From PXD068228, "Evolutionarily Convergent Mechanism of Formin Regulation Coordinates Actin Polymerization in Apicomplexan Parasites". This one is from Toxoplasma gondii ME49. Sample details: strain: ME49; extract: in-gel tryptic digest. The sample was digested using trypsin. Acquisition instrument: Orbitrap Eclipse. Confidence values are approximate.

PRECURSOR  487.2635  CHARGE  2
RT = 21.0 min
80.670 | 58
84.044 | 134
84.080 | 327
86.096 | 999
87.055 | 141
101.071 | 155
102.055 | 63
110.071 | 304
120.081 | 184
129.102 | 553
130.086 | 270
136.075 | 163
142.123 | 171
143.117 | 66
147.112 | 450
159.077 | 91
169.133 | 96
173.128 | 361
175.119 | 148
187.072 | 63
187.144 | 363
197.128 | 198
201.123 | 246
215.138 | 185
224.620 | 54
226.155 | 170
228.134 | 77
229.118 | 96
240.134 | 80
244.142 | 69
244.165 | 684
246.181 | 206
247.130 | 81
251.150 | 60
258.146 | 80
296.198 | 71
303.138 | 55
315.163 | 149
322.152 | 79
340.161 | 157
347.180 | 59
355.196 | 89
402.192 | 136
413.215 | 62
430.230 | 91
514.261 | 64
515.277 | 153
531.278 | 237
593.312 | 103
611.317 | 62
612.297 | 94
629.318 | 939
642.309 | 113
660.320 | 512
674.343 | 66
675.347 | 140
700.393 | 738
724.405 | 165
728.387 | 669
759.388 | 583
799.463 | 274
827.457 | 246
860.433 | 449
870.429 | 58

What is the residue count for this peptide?
It has 9 residues.

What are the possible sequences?
LTVETGEPK
Reliability: 99%

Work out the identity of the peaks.
147.112: y1
244.165: y2
430.230: y4
531.278: y5
660.320: y6
759.388: y7
860.433: y8
215.138: b2
129.102: y1-18
130.086: y1-17
226.155: y2-18
355.196: y3-18
642.309: y6-18
322.152: y6-17(2+)
197.128: b2-18
296.198: b3-18
187.144: a2
84.044: E-18 immonium
84.080: K-17 immonium
86.096: L/I immonium
102.055: E immonium